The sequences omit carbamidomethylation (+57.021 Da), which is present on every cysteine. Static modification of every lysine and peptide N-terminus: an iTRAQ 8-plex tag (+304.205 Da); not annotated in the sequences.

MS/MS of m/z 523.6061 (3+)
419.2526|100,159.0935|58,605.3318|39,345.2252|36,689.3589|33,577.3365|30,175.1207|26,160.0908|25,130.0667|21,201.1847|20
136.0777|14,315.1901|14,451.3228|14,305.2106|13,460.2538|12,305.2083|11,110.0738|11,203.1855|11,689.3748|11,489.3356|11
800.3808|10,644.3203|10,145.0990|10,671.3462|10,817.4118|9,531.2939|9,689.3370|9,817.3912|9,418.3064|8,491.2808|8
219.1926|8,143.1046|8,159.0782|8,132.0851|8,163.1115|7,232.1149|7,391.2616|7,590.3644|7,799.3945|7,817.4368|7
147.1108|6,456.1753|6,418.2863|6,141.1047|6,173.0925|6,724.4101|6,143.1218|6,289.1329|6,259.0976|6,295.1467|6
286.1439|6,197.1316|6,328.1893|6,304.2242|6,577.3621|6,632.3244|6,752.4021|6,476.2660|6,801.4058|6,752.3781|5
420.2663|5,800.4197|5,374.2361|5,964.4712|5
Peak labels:
175.1207	y1 +R
345.2252	y3 +AV
460.2538	y4 +D
531.2939	y5 +A
632.3244	y6 +T
689.3589	y7 +G
817.4118	y8 +Q
964.4712	y9 +F
419.2526	b1 +N
605.3318	b2 +W
752.4021	b3 +F
671.3462	y7-H2O
799.3945	y8-H2O
800.3808	y8-NH3
391.2616	a1
577.3365	a2
724.4101	a3
173.0925	int. TA
159.0935	imm W
305.2106	whole tag
Sequence: NWFQGTADAVR [0.99]
Modifications: only the fixed ones; Chemical formula: C63[13C]7H105N20[15N]O20; Calculated mass: 1567.8050 Da; Matched intensity: 53%; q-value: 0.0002

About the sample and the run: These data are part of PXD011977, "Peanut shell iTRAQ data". This sample is of Arachis hypogaea origin. Conditions of this sample: run type: fraction series; material: shell; extract: high-pH reversed-phase peptide fraction; itraq channels: mixed treatment conditions. Proteolytic enzyme: trypsin. Note that the instrument was TripleTOF 5600.